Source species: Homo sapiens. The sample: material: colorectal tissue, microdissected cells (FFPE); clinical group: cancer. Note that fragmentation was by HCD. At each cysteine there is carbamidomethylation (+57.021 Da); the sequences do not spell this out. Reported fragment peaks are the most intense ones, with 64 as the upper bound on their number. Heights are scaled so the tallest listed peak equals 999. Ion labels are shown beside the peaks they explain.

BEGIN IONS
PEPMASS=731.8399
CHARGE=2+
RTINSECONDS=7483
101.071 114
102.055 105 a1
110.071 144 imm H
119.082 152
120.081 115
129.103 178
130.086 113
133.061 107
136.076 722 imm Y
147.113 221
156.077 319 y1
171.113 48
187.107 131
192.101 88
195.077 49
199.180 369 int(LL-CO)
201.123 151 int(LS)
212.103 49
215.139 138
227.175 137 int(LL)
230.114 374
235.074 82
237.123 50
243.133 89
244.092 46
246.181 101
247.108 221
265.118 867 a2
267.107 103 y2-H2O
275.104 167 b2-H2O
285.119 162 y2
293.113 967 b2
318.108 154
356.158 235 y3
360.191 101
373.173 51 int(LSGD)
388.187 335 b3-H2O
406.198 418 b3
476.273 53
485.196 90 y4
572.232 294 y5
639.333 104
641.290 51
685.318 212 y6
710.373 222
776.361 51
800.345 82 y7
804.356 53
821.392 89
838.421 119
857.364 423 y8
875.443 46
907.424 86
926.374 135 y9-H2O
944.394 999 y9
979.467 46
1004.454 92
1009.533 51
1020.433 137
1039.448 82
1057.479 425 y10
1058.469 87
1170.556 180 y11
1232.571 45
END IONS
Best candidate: EYLLSGDISEAEH (0.99)
Modified residues: none | Monoisotopic mass: 1461.6624 Da | Source protein: Programmed cell death protein 4 (PDCD4, Q53EL6) | Position in protein: 337-349 | Protein's organism: Homo sapiens | Measured neutral mass: 1461.665 Da | Residues the ladder does not order: E1-Y2